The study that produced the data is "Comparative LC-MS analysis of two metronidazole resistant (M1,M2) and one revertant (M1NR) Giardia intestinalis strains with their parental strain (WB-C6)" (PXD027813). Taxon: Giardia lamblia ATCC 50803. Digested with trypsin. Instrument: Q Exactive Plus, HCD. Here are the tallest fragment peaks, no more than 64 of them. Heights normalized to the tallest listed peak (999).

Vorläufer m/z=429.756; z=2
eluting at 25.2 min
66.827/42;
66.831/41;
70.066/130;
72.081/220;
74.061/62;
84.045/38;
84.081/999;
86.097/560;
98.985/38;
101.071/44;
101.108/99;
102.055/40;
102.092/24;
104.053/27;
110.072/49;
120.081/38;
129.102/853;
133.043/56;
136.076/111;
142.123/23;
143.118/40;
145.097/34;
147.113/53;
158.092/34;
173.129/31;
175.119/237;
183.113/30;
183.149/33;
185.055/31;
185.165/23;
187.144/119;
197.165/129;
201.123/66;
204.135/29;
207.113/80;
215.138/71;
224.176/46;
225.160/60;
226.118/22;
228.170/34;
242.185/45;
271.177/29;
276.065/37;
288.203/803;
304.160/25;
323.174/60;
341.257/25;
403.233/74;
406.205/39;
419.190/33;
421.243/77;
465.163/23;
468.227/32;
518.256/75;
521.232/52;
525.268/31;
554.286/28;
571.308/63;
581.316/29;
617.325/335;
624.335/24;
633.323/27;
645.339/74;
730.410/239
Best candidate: KLVDDIR
Estimated confidence: very strong
Modifications: none
Intensity explained: 58%
Precursor neutral mass: 857.497 Da
Peak annotations: 175.119 y1, 288.203 y2, 403.233 y3, 518.256 y4, 617.325 y5, 730.410 y6, 242.185 b2, 341.257 b3, 571.308 b5, 158.092 y1-NH3, 271.177 y2-NH3, 224.176 b2-H2O, 225.160 b2-NH3, 554.286 b5-NH3, 101.108 a1, 421.243 precursor-NH3²⁺, 72.081 immonium V, 84.081 immonium K-NH3, 86.097 immonium L/I